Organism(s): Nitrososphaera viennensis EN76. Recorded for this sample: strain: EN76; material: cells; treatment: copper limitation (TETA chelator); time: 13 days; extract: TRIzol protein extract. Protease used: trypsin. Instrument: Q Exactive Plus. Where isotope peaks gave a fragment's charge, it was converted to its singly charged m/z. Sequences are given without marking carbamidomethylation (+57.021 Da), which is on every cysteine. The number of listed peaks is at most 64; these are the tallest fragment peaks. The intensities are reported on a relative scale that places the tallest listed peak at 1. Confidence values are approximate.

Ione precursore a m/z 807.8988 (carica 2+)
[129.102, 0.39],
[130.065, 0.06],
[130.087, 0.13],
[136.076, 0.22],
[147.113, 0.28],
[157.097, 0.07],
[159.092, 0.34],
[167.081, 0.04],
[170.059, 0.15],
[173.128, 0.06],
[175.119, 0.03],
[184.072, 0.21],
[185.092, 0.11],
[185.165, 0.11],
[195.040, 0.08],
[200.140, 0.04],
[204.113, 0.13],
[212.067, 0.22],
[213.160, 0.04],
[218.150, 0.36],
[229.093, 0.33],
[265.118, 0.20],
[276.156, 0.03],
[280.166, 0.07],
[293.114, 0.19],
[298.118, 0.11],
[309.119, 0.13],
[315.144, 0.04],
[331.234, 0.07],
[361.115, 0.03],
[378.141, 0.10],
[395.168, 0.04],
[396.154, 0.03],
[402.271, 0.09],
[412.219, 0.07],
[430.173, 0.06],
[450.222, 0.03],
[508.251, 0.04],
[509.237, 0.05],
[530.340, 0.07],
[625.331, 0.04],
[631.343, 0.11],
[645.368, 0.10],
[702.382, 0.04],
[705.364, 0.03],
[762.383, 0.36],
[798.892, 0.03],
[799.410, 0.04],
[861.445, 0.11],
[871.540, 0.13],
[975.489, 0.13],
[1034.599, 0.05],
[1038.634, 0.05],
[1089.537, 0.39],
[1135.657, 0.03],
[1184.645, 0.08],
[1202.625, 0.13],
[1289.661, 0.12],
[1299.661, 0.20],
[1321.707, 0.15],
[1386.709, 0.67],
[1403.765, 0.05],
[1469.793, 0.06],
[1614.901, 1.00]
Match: NNPSLNNVMNDAIAK
Conf.: almost certain
PTMs: none; Calculated mass: 1613.7832 Da; Mass error: -0.1 ppm; Backbone bonds with an ion: 12 of 14; Source protein: Uncharacterized protein (NVIE_012190, A0A060HQL6); Residues: 75-89; Order not fixed by the main ion series: N10-D11
Assigned peaks:
129.102,y1-H2O
130.087,y1-NH3
147.113,y1
157.097,int(PS-CO)
167.081,int(PS-H2O)
185.092,int(PS)
200.140,y2-H2O
212.067,b2-NH3
218.150,y2
229.093,b2
309.119,b3-NH3
331.234,y3
361.115,int(MND)
395.168,b4-H2O
396.154,b4-NH3
402.271,y4
412.219,int(NPSL)
508.251,b5-H2O
509.237,b5-NH3
625.331,int(PSLNNV)
631.343,y6
762.383,y7
798.892,precursor-H2O 2+
861.445,y8
975.489,y9
1089.537,y10
1202.625,y11
1289.661,y12
1386.709,y13